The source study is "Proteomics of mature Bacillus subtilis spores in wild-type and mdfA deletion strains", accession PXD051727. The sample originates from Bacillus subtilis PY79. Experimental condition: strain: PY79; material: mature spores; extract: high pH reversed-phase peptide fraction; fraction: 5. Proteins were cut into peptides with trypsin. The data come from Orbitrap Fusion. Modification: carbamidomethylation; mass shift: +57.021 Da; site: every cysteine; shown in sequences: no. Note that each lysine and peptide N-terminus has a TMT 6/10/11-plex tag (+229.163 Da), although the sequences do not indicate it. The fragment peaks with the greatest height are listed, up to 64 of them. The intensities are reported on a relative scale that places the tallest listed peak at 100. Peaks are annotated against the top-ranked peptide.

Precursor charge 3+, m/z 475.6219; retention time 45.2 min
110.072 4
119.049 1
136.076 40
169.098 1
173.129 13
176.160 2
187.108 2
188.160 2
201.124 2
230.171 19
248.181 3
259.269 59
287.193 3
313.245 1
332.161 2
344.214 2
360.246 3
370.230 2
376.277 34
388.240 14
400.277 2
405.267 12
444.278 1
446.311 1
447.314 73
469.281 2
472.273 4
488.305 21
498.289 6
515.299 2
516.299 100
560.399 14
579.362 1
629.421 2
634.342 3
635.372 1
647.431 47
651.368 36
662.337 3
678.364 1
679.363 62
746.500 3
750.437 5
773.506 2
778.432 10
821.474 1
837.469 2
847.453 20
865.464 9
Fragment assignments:
y1	376.277
y2	447.314
y3	560.399
y4	647.431
y5	746.500
b1	287.193
b2	388.240
b3	516.299
b4	679.363
b5	778.432
b6	865.464
y4-H2O	629.421
b2-H2O	370.230
b3-H2O	498.289
b4-NH3	662.337
b6-H2O	847.453
a2	360.246
a3	488.305
a4	651.368
a5	750.437
a6	837.469
internal VS-H2O	169.098
internal SI-CO	173.129
internal VS	187.108
internal SI	201.124
immonium Y	136.076
whole tag	230.171
Peptide: GTQYVSIAK (0.99)
PTMs: only the fixed ones
Theoretical neutral mass: 1423.8441 Da
Error: -0.1 ppm
Share of listed intensity explained: 83%
Backbone bonds with an ion: 8 of 8
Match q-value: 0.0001
From protein: Uncharacterized protein YtxH (ytxH, P40780)
Position in protein: 63-71
Organism: Bacillus subtilis
Residues the ladder does not order: none